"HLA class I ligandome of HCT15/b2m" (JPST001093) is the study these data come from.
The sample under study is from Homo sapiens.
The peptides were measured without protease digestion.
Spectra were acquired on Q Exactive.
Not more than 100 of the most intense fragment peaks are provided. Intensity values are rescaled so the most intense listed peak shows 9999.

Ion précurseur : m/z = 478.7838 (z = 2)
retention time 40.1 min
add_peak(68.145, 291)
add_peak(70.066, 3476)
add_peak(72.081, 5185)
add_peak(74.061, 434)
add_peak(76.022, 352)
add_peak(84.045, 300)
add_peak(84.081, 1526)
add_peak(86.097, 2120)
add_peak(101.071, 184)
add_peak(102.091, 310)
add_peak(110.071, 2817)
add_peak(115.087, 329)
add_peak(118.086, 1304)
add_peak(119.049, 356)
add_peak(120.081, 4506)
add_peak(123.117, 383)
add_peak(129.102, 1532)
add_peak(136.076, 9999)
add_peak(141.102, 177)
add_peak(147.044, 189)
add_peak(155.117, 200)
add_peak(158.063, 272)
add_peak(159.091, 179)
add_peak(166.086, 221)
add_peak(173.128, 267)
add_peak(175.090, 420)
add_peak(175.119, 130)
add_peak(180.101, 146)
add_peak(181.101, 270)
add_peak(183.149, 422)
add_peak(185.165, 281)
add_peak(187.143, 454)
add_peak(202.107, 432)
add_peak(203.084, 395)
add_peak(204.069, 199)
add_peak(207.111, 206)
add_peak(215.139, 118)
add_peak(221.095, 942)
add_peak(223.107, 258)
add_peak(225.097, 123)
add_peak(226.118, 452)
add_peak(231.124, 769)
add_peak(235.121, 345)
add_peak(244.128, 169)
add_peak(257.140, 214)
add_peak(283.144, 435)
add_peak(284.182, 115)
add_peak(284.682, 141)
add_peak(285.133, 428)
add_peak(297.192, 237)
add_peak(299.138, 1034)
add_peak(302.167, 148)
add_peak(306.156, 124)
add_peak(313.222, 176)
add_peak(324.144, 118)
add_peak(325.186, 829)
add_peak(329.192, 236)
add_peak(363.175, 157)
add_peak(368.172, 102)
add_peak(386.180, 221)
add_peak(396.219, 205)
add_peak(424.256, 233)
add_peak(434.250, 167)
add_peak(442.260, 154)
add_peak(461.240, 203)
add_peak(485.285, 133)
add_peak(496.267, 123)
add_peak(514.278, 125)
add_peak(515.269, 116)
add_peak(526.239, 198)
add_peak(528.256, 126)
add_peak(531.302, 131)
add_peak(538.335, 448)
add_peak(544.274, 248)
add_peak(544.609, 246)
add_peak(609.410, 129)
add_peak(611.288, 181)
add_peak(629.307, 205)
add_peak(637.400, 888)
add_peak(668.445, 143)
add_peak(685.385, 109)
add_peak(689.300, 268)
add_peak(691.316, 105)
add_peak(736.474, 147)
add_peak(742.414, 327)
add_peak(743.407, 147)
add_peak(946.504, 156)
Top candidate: KIAPGAVVCV (99%)
Modifications: none | Monoisotopic mass: 955.5525 Da | Share of listed intensity explained: 34% | From protein: Dynactin subunit 6 (DCTN6, O00399) | Protein's organism: Homo sapiens | Observed mass: 955.553 Da | Order taken from the database: K1-A3, P4-A6
Fragment ions:
mz,ion
70.07,imm. P
72.08,imm. V
84.08,imm. K-NH3
86.10,imm. L/I
118.09,y(1)
203.08,y(2)-H2O
221.10,y(2)
226.12,int(APG)
313.22,b(3)
325.19,int(PGAV)
424.26,int(PGAVV)
538.34,b(6)
609.41,a(7)
637.40,b(7)
736.47,b(8)